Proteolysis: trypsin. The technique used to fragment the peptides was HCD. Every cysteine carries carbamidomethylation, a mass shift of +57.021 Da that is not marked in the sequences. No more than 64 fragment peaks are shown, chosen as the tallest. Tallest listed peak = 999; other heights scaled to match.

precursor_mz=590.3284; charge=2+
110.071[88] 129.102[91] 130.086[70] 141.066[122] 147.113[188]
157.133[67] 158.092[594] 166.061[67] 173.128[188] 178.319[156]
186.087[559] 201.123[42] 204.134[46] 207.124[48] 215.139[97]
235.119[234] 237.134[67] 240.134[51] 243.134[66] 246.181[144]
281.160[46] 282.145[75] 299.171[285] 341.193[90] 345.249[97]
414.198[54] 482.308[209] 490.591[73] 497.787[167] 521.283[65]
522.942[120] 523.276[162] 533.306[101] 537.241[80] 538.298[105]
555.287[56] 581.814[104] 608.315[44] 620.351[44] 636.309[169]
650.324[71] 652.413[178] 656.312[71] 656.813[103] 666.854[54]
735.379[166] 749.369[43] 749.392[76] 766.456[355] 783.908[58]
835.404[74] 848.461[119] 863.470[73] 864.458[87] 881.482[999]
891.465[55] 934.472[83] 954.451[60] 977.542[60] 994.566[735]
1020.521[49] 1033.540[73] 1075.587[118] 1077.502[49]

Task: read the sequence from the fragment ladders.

Precursor m/z 590.3284, charge 2+, neutral mass 1178.642 Da.

Stepping through the y ions from the C-terminus, beginning from water plus a proton (19.018):
y1 147.113: +128.095 = K
y2 246.181: +99.068 = V
y3 345.249: +99.068 = V
y4 482.308: +137.059 = H
y6 652.413: +170.105 = possibly A + V, or G + L/I
y7 766.456: +114.043 = N
y8 881.482: +115.026 = D
y9 994.566: +113.084 = L/I
Subtracting the last y ion from MH+: 185.08 = possibly A + N, or G + Q

Start at 1.007 (a proton) and follow the b series from the N-terminus:
b2 186.087: +185.080 = possibly A + N, or G + Q
b3 299.171: +113.084 = L/I
b4 414.198: +115.027 = D
b 835.404: +421.206 = a gap that this step does not resolve
b 934.472: +99.068 = V
b 1033.540: +99.068 = V
Spacing between the final b ion and MH+ minus water: 128.10 = K

Sequence with mass gaps: [185.080 Da]LDN[170.105 Da]HVVK. Each L may be isoleucine.

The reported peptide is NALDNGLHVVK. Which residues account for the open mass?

NA accounts for the 185.080 gap (calc. 185.080).
GL accounts for the 170.105 gap (calc. 170.106).
Calculated mass 1178.641 Da; observed 1178.642 Da.

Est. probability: 99%
Peaks accounted for: 110.071 is imm(H), 129.102 is y1-H2O, 130.086 is y1-NH3, 147.113 is y1, 158.092 is a2, 186.087 is b2, 237.134 is HV internal, 246.181 is y2, 281.160 is b3-H2O, 282.145 is b3-NH3, 299.171 is b3, 345.249 is y3, 414.198 is b4, 482.308 is y4, 497.787 is y9^2, 533.306 is y10^2, 581.814 is precursor-NH3^2, 652.413 is y6, 766.456 is y7, 835.404 is b8, 863.470 is y8-H2O, 864.458 is y8-NH3, 881.482 is y8, 934.472 is b9, 977.542 is y9-NH3, 994.566 is y9, 1033.540 is b10